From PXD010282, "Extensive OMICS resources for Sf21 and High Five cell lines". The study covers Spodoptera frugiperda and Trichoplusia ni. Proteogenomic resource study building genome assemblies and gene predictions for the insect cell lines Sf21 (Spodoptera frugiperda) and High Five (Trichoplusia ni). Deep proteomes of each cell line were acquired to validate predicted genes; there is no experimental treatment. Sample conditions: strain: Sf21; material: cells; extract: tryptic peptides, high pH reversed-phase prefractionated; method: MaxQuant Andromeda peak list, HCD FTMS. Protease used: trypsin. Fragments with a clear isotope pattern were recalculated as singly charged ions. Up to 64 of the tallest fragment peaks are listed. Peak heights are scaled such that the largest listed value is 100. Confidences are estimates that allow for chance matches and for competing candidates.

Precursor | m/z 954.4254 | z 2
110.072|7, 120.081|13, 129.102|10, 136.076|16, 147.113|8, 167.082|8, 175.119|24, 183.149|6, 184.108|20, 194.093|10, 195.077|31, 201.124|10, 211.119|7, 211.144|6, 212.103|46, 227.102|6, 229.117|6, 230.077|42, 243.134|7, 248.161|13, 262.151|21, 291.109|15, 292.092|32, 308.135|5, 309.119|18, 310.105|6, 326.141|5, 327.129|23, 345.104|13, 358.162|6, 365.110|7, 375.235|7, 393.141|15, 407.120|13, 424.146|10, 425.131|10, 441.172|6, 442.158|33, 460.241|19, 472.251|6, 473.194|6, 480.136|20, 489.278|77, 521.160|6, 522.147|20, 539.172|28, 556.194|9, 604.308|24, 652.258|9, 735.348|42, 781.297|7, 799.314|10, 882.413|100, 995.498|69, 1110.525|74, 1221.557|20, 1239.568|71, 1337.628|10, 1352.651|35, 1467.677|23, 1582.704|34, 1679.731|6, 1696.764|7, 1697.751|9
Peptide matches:
1) NPNDDLEDIFMDNISR, near certain
PTMs: none; Molecular formula: C79H122N22O31S; Intensity explained: 77%; Order not fixed by the main ion series: N1-P2
Peak identities: 120.081 = F immonium, 175.119 = y1, 184.108 = a2, 194.093 = b2-H2O, 195.077 = b2-NH3, 201.124 = int. IS, 212.103 = b2, 229.117 = int. DL, 230.077 = int. ND, 243.134 = int. LE, 262.151 = y2, 308.135 = b3-H2O, 309.119 = b3-NH3, 327.129 = int. PND, 345.104 = int. NDD, 358.162 = int. DLE, 375.235 = y3, 424.146 = b4-NH3, 441.172 = b4, 442.158 = int. PNDD, 472.251 = y4-NH3, 489.278 = y4, 539.172 = b5-NH3, 556.194 = b5, 604.308 = y5, 652.258 = b6-NH3, 735.348 = y6, 781.297 = b7-NH3, 882.413 = y7, 995.498 = y8, 1110.525 = y9, 1221.557 = y10-H2O, 1239.568 = y10, 1352.651 = y11, 1467.677 = y12, 1582.704 = y13, 1679.731 = y14-NH3